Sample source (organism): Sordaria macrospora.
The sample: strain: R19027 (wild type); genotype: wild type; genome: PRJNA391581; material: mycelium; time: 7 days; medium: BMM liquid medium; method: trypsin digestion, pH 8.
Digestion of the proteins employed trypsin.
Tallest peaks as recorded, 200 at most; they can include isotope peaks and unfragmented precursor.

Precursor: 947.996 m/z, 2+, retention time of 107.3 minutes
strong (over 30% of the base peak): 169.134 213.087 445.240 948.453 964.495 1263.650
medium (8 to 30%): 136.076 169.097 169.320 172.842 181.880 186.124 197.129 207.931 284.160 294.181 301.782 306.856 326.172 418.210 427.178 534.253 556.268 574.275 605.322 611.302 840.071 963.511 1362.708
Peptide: [Gln->pyro-Glu]-QPIPDVDAIYLIEPNSK
Confidence: 90%
Modifications: cyclisation to pyroglutamate on the N-terminus
Molecular formula: C87H135N19O28
Calculated monoisotopic mass: 1893.9724 Da
Cleavages seen: 4 of 16
Taxon: Sordaria macrospora
Fragment matches: y4 445.240, y5 574.275, y8 963.511, b5 534.253, y5-H2O 556.268, a3 294.181, int IPD 326.172, int PDVDAI 611.302, imm Y 136.076